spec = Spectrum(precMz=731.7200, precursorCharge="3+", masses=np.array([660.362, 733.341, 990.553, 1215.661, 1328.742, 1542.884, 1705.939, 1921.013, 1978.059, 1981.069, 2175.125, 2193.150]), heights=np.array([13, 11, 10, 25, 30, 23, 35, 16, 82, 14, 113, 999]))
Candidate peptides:
1. SQGSQYK(+86.04)ISEPLHIHQVR, 0.40
2. none of these, 0.60
Labelled peaks:
1215.661: y10
1328.742: y11
1542.884: y12
1705.939: y13
1921.013: y15
1978.059: y16
2193.150: prec

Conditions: Species of origin: Mus musculus. Sample conditions: material: kidney. Proteins were subjected to digestion with trypsin. Source instrument: timsTOF Pro. Note that fragments of known charge are reported as if singly charged.